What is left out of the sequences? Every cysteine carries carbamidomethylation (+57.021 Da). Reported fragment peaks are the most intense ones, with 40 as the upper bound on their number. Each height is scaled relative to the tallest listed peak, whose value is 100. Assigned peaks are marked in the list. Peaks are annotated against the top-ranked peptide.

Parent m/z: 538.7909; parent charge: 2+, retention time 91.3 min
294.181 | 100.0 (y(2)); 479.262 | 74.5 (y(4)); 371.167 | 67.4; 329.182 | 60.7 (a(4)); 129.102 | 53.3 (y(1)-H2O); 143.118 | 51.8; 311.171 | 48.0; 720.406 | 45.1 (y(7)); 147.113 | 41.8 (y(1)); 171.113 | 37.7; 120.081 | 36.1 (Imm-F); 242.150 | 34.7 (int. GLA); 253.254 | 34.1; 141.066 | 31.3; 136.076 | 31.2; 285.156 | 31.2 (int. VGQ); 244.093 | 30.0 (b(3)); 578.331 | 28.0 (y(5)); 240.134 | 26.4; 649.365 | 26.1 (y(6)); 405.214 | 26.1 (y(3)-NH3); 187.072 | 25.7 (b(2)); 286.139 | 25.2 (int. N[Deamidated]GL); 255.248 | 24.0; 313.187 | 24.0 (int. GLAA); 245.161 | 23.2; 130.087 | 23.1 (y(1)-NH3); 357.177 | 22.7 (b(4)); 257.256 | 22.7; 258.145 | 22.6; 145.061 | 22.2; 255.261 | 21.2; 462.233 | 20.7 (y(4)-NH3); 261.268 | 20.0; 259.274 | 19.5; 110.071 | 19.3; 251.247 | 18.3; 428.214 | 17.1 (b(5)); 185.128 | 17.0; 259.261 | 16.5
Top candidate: AN[Deamidated]GLAAVGQFK
Est. probability: 99%
Mods: deamidation on N2
Theoretical neutral mass: 1075.5662 Da
Cleavages seen: 8 of 10
Organism: Mytilus galloprovincialis
Residues whose order the peaks leave open: A1-N2, G8-Q9

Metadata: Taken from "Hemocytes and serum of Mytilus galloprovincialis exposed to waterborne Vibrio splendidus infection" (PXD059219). Species of origin: Mytilus galloprovincialis. The sample: run type: fraction series; material: hemocytes; tmt mix: 5 control and 5 Vibrio splendidus infected pools; fraction: high pH fraction 2. The proteins underwent trypsin digestion. Which instrument? LTQ Orbitrap Elite.